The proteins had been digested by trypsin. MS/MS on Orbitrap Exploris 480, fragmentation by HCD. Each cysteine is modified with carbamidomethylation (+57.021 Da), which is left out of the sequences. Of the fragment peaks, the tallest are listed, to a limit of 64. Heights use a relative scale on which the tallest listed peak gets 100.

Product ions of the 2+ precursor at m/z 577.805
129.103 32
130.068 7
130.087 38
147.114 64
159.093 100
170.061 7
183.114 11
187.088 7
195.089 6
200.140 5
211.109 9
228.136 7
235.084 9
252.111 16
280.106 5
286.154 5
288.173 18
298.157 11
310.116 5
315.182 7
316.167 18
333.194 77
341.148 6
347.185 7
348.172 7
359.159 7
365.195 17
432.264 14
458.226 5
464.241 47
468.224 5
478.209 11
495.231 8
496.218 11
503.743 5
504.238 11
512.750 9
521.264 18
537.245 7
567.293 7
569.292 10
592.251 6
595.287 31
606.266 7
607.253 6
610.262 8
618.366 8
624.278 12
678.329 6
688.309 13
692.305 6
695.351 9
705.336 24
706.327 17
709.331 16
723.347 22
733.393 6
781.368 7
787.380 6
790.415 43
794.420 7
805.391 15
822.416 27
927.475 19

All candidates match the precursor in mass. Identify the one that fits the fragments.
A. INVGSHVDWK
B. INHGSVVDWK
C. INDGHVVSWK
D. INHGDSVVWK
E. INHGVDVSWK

D, INHGDSVVWK. Matched b and y ions by option: 7 for A, 10 for B, 9 for C, 15 for D and 10 for E.

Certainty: confident
Fragment matches: y1 147.11, y2 333.19, y3 432.26, y5 618.37, y6 733.39, y7 790.42, y8 927.48, y8^2 464.24, y9^2 521.26, b2 228.14, b3 365.20, b5 537.25, b6 624.28, b7 723.35, b8 822.42, y1-H2O 129.10, y1-NH3 130.09, y2-H2O 315.18, y2-NH3 316.17, y9-NH3^2 512.75, b2-NH3 211.11, b3-H2O 347.19, b3-NH3 348.17, b6-H2O 606.27, b6-NH3 607.25, b7-H2O 705.34, b7-NH3 706.33, b8-NH3 805.39, a2 200.14, a7 695.35, a8 794.42, precursor-NH3^2 569.29, internal HG 195.09, internal NH 252.11, internal HGD 310.12, internal GDSV 359.16, Imm-W 159.09